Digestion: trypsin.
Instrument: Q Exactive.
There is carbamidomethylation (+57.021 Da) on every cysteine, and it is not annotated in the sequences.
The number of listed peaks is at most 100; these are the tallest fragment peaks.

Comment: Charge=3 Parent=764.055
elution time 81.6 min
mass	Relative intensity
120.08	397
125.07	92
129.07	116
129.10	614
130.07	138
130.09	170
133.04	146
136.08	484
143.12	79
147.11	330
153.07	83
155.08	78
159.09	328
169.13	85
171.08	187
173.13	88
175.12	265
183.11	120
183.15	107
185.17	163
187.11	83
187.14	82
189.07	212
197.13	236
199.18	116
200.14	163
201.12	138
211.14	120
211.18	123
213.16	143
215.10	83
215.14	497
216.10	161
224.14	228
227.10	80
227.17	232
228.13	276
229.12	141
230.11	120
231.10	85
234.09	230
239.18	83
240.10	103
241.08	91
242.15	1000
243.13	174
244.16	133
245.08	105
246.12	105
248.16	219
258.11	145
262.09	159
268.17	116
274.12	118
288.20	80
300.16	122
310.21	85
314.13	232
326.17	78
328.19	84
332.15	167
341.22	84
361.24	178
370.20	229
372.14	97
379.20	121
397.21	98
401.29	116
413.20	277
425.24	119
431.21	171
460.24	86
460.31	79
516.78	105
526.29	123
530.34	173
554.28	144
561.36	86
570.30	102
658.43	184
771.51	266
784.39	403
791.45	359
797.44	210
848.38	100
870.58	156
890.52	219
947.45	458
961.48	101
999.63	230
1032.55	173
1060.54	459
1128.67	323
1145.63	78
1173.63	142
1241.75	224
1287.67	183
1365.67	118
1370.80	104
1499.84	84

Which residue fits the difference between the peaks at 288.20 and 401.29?
Here the gap is 113.09, a match for leucine or isoleucine (L/I) with its residue mass of 113.08.

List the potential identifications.
CTQESWEQLEEVLKELIR - 90%

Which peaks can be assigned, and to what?
175.12: y1 | 288.20: y2 | 401.29: y3 | 530.34: y4 | 658.43: y5 | 771.51: y6 | 870.58: y7 | 999.63: y8 | 1128.67: y9 | 1241.75: y10 | 262.09: b2 | 372.14: b3-H2O | 133.04: a1 | 234.09: a2 | 159.09: immonium W

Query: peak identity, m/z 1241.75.
The ion observed at m/z 1241.75 is y10. It represents the last 10 residues (LEEVLKELIR), charge 1+.